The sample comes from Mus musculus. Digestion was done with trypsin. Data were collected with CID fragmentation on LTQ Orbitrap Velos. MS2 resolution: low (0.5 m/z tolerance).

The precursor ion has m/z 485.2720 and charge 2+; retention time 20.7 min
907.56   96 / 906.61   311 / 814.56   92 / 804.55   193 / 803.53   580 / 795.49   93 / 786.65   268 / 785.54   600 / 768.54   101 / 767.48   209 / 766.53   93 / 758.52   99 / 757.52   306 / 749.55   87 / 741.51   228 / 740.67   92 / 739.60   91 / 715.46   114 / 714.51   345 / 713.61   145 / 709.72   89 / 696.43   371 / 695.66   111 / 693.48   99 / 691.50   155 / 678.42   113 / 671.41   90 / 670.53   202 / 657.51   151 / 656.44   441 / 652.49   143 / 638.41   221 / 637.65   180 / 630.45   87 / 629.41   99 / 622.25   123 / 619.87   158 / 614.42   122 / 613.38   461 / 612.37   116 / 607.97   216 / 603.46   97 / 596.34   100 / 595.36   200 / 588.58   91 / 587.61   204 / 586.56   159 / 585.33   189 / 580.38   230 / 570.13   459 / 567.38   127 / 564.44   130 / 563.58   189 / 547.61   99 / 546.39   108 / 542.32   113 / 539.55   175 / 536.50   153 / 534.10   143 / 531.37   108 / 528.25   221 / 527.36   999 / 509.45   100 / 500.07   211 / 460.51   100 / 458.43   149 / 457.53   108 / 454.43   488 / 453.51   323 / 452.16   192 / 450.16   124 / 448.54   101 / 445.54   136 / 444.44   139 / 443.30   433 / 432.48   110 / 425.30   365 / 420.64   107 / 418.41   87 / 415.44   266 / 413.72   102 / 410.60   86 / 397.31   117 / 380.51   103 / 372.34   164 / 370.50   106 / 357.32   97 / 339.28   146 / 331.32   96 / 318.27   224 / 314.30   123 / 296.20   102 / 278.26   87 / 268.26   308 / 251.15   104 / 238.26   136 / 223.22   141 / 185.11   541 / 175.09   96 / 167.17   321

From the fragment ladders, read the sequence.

The uncharged mass of the precursor at m/z 485.2720 (2+) is 968.529 Da.

y series (read from the C-terminus; start 19.018, water plus a proton):
y 185.11: +166.09 = a gap of unknown composition
y 357.32: +172.21 = a gap that could be A + T, or D + G
y 527.36: +170.04 = a gap that could be A + V, or G + L/I
y 656.44: +129.08 = E
y 803.53: +147.09 = F
From the last y ion to the intact peptide (MH+): 166.01 = a gap of unknown composition

The b ions, taken from the N-terminus, build up from a proton (1.007):
b 314.30: +313.29 = a gap of unknown composition
b 443.30: +129.00 = E
b 613.38: +170.08 = a gap that could be A + V, or G + L/I
b 714.51: +101.13 = T
b 785.54: +71.03 = A
Last b ion to MH+ minus water: 165.99 = a gap of unknown composition

Reading, N- to C-terminus: [166.01 Da]FE[170.08 Da]TA[166.09 Da] (unresolved stretches are given as masses).

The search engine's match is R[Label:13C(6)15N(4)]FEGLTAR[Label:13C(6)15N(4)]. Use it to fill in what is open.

166.01: R[Label:13C(6)15N(4)], 166.109 by calculation
170.08: GL, 170.106 by calculation
166.09: R[Label:13C(6)15N(4)], 166.109 by calculation
The peptide's calculated mass is 968.531 Da.

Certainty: 99%
Marked peaks: 185.11 = y1+ | 357.32 = y3+ | 527.36 = y5+ | 656.44 = y6+ | 803.53 = y7+ | 314.30 = b2+ | 443.30 = b3+ | 613.38 = b5+ | 714.51 = b6+ | 785.54 = b7+ | 167.17 = y1-H2O+ | 238.26 = y2-H2O+ | 339.28 = y3-H2O+ | 638.41 = y6-H2O+ | 296.20 = b2-H2O+ | 425.30 = b3-H2O+ | 595.36 = b5-H2O+ | 696.43 = b6-H2O+ | 767.48 = b7-H2O+ | 444.44 = b3+ 13C | 528.25 = y5+ 13C | 614.42 = b5+ 13C | 657.51 = y6+ 13C | 715.46 = b6+ 13C | 768.54 = b7-H2O+ 13C | 786.65 = b7+ 13C | 804.55 = y7+ 13C